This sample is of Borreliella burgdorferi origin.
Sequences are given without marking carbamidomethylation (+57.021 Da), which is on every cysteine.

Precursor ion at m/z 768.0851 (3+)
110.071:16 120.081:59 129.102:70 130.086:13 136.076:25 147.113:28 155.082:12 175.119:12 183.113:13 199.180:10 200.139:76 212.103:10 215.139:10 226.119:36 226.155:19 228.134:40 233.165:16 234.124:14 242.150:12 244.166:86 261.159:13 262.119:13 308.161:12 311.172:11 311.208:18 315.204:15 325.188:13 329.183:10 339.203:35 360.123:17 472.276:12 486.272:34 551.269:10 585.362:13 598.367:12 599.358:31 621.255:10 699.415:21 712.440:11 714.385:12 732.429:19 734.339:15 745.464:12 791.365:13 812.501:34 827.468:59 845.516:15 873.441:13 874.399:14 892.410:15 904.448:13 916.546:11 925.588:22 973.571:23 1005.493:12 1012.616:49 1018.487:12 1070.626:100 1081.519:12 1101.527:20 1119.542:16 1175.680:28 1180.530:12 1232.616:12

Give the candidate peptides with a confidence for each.
  NLTGIKDM[+15.9949]ETLPGAIFIIDPK, probability 99%

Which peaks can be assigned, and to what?
147.113 [y1] | 244.166 [y2] | 472.276 [y4] | 585.362 [y5] | 732.429 [y6] | 845.516 [y7] | 916.546 [y8] | 973.571 [y9] | 1070.626 [y10] | 228.134 [b2] | 329.183 [b3] | 1018.487 [b9] | 1119.542 [b10] | 1232.616 [b11] | 129.102 [y1-H2O] | 130.086 [y1-NH3] | 226.155 [y2-H2O] | 311.172 [b3-H2O] | 1101.527 [b10-H2O] | 551.269 [b10-H2O++] | 200.139 [a2] | 155.082 [int PG] | 215.139 [int LT] | 226.119 [int PGA] | 233.165 [int IF-CO] | 242.150 [int GAI] | 261.159 [int IF] | 339.203 [int LPGA] | 486.272 [int PGAIF] | 599.358 [int PGAIFI] | 120.081 [immonium F]